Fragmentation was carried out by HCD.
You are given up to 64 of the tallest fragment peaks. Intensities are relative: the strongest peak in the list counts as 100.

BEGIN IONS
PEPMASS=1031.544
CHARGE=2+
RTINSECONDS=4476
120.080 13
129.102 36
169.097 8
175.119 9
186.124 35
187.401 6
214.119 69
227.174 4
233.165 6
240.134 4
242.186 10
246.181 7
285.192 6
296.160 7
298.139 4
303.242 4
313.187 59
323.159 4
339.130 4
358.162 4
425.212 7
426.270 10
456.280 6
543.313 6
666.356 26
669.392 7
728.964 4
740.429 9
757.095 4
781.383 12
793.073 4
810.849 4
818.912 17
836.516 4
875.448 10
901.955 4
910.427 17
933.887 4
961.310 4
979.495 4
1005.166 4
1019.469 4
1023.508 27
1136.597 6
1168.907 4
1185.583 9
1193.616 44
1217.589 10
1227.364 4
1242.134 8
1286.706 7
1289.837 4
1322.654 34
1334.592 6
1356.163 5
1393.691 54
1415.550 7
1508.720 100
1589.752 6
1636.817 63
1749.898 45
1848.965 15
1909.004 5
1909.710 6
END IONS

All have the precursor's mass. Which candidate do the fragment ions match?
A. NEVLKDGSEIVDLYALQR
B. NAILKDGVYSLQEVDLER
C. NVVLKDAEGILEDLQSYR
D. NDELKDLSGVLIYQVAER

Option C, NVVLKDAEGILEDLQSYR.

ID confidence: 0.99
Annotated peaks:
175.119 → y1
186.124 → a2
214.119 → b2
227.174 → int(IL)
242.186 → int(LK)
285.192 → a3
296.160 → b3-NH3
313.187 → b3
358.162 → int(LED)
425.212 → y3
426.270 → b4
456.280 → int(VLKD)
666.356 → y5
669.392 → b6
740.429 → b7
781.383 → y6
818.912 → y14++
875.448 → y15++
910.427 → y7
1023.508 → y8
1136.597 → y9
1193.616 → y10
1322.654 → y11
1393.691 → y12
1508.720 → y13
1636.817 → y14
1749.898 → y15
1848.965 → y16